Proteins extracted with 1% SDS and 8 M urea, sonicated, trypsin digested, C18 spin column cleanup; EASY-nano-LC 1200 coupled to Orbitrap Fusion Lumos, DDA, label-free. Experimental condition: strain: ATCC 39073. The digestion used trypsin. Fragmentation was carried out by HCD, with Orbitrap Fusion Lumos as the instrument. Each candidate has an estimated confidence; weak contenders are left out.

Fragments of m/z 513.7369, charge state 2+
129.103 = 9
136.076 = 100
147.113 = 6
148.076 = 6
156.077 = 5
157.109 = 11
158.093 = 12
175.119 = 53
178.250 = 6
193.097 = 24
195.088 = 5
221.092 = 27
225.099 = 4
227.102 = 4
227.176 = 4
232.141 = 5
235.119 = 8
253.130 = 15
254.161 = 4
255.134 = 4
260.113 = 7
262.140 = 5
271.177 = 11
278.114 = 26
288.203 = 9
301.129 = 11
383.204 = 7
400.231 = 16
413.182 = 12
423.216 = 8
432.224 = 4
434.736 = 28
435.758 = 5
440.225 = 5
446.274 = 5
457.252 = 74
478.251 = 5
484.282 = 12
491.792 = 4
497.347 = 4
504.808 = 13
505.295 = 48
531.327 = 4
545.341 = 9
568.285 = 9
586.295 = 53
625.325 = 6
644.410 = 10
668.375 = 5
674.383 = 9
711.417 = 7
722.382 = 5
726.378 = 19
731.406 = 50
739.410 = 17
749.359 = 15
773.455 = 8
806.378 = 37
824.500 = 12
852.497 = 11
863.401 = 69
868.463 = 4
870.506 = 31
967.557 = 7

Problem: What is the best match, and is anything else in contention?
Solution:
  YGGYEGPAGR | very high, 99%

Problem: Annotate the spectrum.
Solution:
immonium Y: 136.076
y1-H2O: 157.109
y1-NH3: 158.093
y1: 175.119
a2: 193.097
b2: 221.092
y2: 232.141
b3: 278.114
y4-NH3: 383.204
y4: 400.231
y5-NH3: 440.225
y5: 457.252
y6-H2O: 568.285
y6: 586.295
y7: 749.359
y8: 806.378
y9: 863.401
Probably mixed in: RPELATALR, charge 2, m/z 513.81; its peaks: b2 254.161, y2 288.203, y5 531.327, y6 644.410, b6 668.375, b7 739.410, y7 773.455, b8 852.497, y8 870.506